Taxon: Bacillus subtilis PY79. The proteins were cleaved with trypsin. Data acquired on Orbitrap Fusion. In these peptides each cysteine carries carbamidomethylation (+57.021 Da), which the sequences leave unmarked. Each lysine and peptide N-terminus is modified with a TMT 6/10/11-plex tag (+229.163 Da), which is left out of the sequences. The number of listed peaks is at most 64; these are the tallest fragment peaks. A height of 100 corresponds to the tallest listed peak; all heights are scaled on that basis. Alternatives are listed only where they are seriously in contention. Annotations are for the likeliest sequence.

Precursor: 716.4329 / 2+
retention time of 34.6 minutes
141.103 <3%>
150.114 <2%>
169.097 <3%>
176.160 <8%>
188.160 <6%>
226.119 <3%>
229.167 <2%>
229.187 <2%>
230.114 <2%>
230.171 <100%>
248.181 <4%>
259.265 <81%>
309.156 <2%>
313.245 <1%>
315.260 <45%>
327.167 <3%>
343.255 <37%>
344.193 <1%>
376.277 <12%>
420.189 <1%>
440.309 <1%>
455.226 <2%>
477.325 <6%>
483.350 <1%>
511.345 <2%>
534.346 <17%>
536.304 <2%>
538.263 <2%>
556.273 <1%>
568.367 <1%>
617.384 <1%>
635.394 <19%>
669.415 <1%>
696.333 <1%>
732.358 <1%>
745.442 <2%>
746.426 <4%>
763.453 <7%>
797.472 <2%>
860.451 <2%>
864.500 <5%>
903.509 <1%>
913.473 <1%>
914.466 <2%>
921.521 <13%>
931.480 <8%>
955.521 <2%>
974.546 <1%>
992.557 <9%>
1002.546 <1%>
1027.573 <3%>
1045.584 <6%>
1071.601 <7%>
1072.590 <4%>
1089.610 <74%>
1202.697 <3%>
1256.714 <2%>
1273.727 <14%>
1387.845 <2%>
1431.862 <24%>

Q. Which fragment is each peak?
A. {"PA-CO internal": 141.103, "PA internal": 169.097, "PAG internal": 226.119, "TQ internal": 230.114, "tag ion": 230.171, "a1": 315.260, "PAGT internal": 327.167, "b1": 343.255, "y1": 376.277, "b2": 440.309, "PAGTQ internal": 455.226, "y2": 477.325, "a3": 483.350, "b3": 511.345, "y3": 534.346, "y9-H2O++": 536.304, "PAGTQT internal": 556.273, "b4": 568.367, "y4-H2O": 617.384, "y4": 635.394, "b5": 669.415, "y5-H2O": 745.442, "y5-NH3": 746.426, "y5": 763.453, "b6": 797.472, "y6": 864.500, "y7-H2O": 903.509, "y7": 921.521, "y8-H2O": 974.546, "y8": 992.557, "y9-H2O": 1071.601, "y9-NH3": 1072.590, "y9": 1089.610, "parent": 1431.862}

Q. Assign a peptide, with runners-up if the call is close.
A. IPAGTQTGTK 0.99

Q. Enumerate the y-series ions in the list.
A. y1, y2, y3, y4, y5, y6, y7, y8 and y9.